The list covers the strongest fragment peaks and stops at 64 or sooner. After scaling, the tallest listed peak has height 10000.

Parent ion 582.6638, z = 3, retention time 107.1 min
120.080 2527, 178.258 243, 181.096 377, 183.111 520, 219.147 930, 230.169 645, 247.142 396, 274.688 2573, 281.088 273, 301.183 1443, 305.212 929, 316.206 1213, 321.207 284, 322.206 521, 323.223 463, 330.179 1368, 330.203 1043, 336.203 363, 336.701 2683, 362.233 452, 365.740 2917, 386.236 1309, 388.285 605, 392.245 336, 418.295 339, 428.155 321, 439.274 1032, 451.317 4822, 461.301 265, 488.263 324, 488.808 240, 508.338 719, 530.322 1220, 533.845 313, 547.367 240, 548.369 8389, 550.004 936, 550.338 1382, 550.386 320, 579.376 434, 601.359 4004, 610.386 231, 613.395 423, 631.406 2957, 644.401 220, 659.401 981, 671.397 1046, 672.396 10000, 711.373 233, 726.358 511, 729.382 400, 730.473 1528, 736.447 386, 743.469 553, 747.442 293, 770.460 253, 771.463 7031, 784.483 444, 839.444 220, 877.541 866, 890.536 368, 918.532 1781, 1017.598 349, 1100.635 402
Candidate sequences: {"(tmtpro)-GPAAAVFVT(ph)PK(tmtpro)": 0.99}
Modifications: a TMTpro tag on the N-terminus, phosphorylation on T9 and a TMTpro tag on K11 | Elemental formula: C66[13C]14H131N14[15N]4O22P | Calculated mass: 1744.9774 Da | Bonds covered: 9 of 10 | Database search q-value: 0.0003 | Observed mass: 1744.970 Da
Identified fragments: 120.080 Imm-F | 219.147 int VF-CO | 247.142 int VF | 274.688 y2 2+ | 281.088 int VT(ph) | 305.212 tag ion | 316.206 y3-H3PO4 2+ | 362.233 b1 | 365.740 y4-H3PO4 2+ | 428.155 int FVT(ph) | 439.274 y5-H3PO4 2+ | 451.317 y1 | 488.263 y5 2+ | 488.808 y6-H3PO4 2+ | 530.322 b3 | 548.369 y2 | 550.004 prec-H3PO4 3+ | 550.338 prec-H3PO4 3+ iso1 | 601.359 b4 | 631.406 y3-H3PO4 | 644.401 a5 | 672.396 b5 | 711.373 y3-H2O | 729.382 y3 | 730.473 y4-H3PO4 | 743.469 a6 | 771.463 b6 | 877.541 y5-H3PO4 | 890.536 a7 | 918.532 b7 | 1017.598 b8 | 1100.635 b9-H3PO4

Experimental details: Recorded for this sample: fraction: 6. Digestion of the proteins employed trypsin. Tandem mass spectra were obtained by HCD.